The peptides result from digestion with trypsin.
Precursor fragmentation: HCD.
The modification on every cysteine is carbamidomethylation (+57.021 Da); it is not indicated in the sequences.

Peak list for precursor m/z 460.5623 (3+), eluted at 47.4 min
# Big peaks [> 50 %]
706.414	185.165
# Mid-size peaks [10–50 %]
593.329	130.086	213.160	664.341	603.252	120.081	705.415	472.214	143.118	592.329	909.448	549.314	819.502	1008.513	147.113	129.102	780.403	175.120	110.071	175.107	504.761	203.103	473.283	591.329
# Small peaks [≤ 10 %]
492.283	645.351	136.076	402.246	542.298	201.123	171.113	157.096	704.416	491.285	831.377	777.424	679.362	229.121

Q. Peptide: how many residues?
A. It contains 11 residues.

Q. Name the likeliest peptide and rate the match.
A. DRAEMIDFNIR - 99%

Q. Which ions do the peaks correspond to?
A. 120.08 -> immonium F, 175.12 -> y1, 402.25 -> y3, 472.21 -> b4, 549.31 -> y4, 603.25 -> b5, 664.34 -> y5, 777.42 -> y6

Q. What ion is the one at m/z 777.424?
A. m/z 777.424, ion y6, the last 6 residues (IDFNIR), charge 1+.